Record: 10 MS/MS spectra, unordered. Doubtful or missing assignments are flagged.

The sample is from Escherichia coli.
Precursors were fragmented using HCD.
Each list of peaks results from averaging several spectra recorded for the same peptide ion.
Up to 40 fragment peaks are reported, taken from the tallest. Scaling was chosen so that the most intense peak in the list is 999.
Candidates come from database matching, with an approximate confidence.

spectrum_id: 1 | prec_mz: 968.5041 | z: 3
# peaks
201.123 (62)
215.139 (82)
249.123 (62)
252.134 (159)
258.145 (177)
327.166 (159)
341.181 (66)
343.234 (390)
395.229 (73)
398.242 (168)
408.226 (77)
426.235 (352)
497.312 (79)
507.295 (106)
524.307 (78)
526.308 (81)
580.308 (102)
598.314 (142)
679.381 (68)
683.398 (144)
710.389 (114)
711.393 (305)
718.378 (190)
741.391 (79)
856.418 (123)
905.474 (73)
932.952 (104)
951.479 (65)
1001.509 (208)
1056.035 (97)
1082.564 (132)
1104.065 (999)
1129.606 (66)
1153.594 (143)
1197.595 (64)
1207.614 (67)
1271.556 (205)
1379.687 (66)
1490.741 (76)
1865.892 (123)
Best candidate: ATPATGVVPPSIAYAQSYKPWPYDPVK
ID confidence: good, 90%
Next best: none in contention
Marked peaks:
343.234	y3
718.378	y6
1001.509	y8
1129.606	y9
1379.687	y11
1104.065	y19++
1153.594	y20++
341.181	b4
598.314	b7
1490.741	y12-NH3
252.134	b3-H2O
580.308	b7-H2O
679.381	b8-H2O
201.123	SI internal
258.145	TGV internal
327.166	PATG internal
395.229	PPSI internal
426.235	PATGV internal

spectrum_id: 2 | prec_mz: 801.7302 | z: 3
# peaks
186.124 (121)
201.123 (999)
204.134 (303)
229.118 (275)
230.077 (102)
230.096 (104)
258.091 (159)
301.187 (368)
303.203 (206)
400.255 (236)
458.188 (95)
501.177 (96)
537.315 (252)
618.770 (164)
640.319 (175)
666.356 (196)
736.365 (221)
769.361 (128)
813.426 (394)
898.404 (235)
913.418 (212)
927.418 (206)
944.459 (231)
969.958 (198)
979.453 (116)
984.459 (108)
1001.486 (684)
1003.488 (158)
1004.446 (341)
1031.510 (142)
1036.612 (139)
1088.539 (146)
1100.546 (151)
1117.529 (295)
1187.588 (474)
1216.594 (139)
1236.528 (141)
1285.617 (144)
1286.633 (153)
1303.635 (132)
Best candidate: DLNDQFDRIVSVGMFEHVGPK
ID confidence: firm, 98%
Next best: none in contention
Marked peaks:
301.187	y3
400.255	y4
537.315	y5
666.356	y6
813.426	y7
944.459	y8
1001.486	y9
1100.546	y10
1187.588	y11
229.118	b2
458.188	b4
1004.446	b8
1117.529	b9
1216.594	b10
1303.635	b11
984.459	y9-NH3
1285.617	b11-H2O
201.123	a2
230.077	ND internal
1286.633	b11-H2O iso1

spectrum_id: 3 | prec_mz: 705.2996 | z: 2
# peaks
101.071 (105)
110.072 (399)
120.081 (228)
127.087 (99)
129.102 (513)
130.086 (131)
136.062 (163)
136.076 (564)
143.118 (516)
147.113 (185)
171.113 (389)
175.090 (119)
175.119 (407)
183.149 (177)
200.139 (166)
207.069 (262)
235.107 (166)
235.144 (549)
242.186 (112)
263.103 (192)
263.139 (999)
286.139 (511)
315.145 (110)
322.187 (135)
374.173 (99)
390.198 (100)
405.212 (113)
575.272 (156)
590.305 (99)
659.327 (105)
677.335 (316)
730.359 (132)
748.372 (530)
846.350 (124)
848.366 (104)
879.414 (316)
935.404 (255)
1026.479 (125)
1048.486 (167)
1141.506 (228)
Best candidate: AVDFMASS[Phospho]QAFR
ID confidence: good, 85%
Next best: AVDFMAS[Phospho]SQAFR, speculative, 15%
Marked peaks under the best match:
175.119	y1
322.187	y2
846.350	y7
171.113	b2
286.139	b3
590.305	y5-H3PO4
677.335	y6-H3PO4
748.372	y7-H3PO4
879.414	y8-H3PO4
1026.479	y9-H3PO4
1141.506	y10-H3PO4
143.118	a2
101.071	immonium Q
120.081	immonium F

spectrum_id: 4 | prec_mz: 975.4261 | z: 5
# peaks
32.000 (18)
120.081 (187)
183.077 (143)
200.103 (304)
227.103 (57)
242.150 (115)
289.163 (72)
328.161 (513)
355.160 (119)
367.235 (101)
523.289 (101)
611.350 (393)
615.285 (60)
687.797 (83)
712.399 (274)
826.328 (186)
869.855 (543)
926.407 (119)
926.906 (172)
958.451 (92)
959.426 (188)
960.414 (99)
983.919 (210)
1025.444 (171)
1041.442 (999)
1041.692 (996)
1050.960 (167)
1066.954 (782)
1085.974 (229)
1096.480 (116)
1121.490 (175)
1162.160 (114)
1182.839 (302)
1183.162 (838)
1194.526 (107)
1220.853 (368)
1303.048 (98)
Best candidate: AQQLGITPEQM[Oxidation]IGEM[Oxidation]SQEHQTDFAGFN[Deamidated]ISYDNYHSTHSEENR
ID confidence: fair, 80%
Next best: AQQLGITPEQM[Oxidation]IGEM[Oxidation]SQEHQTDFAGFNISYDN[Deamidated]YHSTHSEENR, speculative, 10%
Marked peaks under the best match:
289.163	y2
959.426	y8
1096.480	y9
826.328	y13++
869.855	y14++
926.407	y15++
983.919	y16++
1085.974	y18++
1121.490	y19++
1303.048	y22++
1183.162	y30+++
1220.853	y31+++
200.103	b2
328.161	b3
611.350	b6
712.399	b7
183.077	b2-NH3
227.103	PE internal
242.150	QL internal
355.160	PEQ internal
615.285	PEQM[Oxidation]I internal
120.081	immonium F
926.906	y15++ iso1
960.414	y8 iso1

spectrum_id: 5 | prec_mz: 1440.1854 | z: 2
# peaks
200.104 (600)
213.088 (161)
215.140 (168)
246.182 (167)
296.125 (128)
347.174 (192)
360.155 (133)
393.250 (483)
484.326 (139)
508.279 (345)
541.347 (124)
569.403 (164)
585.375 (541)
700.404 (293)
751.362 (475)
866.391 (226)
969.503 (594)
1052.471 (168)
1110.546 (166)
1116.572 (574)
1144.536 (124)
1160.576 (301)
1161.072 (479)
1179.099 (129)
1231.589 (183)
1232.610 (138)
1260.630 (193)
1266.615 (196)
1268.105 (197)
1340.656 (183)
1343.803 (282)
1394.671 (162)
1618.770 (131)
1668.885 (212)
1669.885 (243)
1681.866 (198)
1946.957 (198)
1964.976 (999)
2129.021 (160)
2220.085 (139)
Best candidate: AQFPDTPYIARPGNIN[Deamidated]AWDNEDFVK
ID confidence: tentative, 55%
Next best: AQFPDTPYIARPGN[Deamidated]INAWDNEDFVK, speculative, 35%
Marked peaks under the best match:
246.182	y2
393.250	y3
508.279	y4
751.362	y6
866.391	y7
1052.471	y8
2220.085	y19
1110.546	y19++
1161.072	y20++
1340.656	y23++
200.104	b2
347.174	b3
1260.630	b11
2129.021	b19
360.155	FPD internal

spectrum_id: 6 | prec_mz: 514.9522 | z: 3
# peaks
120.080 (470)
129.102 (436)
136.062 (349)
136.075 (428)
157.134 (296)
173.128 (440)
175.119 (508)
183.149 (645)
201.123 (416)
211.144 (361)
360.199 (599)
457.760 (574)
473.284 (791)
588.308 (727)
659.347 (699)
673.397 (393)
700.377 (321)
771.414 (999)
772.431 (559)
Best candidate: AVREIMALADLANR
ID confidence: firm, 99%
Next best: none in contention
Marked peaks:
175.119	y1
360.199	y3
473.284	y4
588.308	y5
659.347	y6
772.431	y7
700.377	b6
771.414	b7

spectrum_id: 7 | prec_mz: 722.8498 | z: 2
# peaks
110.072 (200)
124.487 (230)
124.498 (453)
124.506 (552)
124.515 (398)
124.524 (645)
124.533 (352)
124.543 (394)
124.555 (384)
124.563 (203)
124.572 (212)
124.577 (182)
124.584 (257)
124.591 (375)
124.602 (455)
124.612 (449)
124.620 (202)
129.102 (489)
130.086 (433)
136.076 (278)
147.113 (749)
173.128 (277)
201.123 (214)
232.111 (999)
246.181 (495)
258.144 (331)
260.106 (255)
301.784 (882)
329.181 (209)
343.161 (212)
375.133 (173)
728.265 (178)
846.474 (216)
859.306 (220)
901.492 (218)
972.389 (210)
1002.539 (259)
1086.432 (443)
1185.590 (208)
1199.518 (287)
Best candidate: C[Carbamidomethyl]VDSHEMINIVK
ID confidence: firm, 99%
Next best: none in contention
Marked peaks:
147.113	y1
246.181	y2
846.474	y7
1185.590	y10
260.106	b2
375.133	b3
728.265	b6
859.306	b7
972.389	b8
1086.432	b9
1199.518	b10
129.102	y1-H2O
130.086	y1-NH3
232.111	a2
110.072	immonium H

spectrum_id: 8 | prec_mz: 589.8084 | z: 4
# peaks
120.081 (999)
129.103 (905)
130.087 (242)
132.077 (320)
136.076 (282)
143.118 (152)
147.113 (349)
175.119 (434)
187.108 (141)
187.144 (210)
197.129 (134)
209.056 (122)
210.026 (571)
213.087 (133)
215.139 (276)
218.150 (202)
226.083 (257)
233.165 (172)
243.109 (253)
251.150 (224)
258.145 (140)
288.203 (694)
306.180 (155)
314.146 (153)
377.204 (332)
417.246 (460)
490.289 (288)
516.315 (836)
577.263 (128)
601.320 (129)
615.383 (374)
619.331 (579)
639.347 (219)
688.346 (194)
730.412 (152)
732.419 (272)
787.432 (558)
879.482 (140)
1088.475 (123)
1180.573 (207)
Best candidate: APDKNIVIFTHN[Deamidated]HC[Carbamidomethyl]LTYIAK
ID confidence: tentative, 55%
Next best: anything else, tentative, 45%
Marked peaks:
147.113	y1
218.150	y2
639.347	b6
129.103	y1-H2O
130.087	y1-NH3
417.246	b8-H2O++
120.081	immonium F
136.076	immonium Y

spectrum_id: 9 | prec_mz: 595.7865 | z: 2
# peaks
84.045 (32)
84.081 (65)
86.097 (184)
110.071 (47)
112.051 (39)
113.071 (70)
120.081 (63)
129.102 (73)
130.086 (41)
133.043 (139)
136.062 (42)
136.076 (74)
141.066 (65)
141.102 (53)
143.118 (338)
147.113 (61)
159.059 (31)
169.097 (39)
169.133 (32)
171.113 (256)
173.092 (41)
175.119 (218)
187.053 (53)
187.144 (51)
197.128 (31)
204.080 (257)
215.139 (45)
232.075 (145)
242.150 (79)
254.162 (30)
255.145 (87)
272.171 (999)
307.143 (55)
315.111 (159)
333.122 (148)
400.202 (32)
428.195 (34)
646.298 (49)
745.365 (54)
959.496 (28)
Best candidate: C[Carbamidomethyl]ATLVMQDPR
ID confidence: firm, 99%
Next best: none in contention
Marked peaks:
175.119	y1
272.171	y2
646.298	y5
745.365	y6
959.496	y8
232.075	b2
333.122	b3
254.162	y2-H2O
255.145	y2-NH3
315.111	b3-H2O
428.195	b4-H2O
133.043	a1
204.080	a2
173.092	AT internal
187.144	TL-CO internal
197.128	TL-H2O internal
215.139	TL internal
84.045	immonium Q-NH3
86.097	immonium L/I

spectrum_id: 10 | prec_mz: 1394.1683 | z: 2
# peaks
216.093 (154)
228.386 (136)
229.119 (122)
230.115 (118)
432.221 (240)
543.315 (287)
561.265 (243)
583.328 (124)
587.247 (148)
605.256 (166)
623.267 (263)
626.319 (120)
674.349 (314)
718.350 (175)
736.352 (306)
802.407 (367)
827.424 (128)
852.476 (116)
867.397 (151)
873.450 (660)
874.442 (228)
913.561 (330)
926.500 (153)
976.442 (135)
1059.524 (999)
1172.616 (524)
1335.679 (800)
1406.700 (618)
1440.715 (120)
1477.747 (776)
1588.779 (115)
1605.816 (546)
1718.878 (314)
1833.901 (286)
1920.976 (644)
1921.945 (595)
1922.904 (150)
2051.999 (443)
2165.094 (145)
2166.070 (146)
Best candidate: DIGSSYLMSDLQAAYLWAQLEAADR
ID confidence: firm, 99%
Next best: none in contention
Marked peaks:
432.221	y4
561.265	y5
674.349	y6
802.407	y7
873.450	y8
1059.524	y9
1172.616	y10
1335.679	y11
1406.700	y12
1477.747	y13
1605.816	y14
1718.878	y15
1833.901	y16
1920.976	y17
2051.999	y18
2165.094	y19
229.119	b2
623.267	b6
736.352	b7
867.397	b8
1588.779	y14-NH3
605.256	b6-H2O
718.350	b7-H2O
874.442	y8 iso1
2166.070	y19 iso1